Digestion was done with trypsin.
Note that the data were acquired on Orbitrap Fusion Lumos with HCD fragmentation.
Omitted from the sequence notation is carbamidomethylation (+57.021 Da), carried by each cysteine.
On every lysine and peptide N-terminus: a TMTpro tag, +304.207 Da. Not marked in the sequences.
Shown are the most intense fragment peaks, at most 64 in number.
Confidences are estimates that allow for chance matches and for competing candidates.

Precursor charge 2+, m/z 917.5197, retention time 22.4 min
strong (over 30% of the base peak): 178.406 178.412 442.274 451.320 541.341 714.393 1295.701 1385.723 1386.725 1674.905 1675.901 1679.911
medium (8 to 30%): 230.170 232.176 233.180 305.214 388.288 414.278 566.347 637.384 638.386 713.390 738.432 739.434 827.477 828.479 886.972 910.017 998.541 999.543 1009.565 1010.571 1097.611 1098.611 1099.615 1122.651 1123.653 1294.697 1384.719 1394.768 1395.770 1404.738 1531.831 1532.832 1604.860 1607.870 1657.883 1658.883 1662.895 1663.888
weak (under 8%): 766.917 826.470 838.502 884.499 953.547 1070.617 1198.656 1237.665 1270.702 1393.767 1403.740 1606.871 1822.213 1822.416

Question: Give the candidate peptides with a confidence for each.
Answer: HVGDLGNVTADK
ID confidence: 99%
Could also be: n/a

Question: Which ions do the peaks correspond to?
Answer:
m/z 442.274: b1
m/z 451.320: y1
m/z 541.341: b2
m/z 305.214: tag ion
m/z 713.390: b4
m/z 414.278: a1
m/z 566.347: y2
m/z 738.432: y4
m/z 637.384: y3
m/z 826.470: b5

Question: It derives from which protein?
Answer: Superoxide dismutase [Cu-Zn] (SOD1, P00441), residues 81 to 92.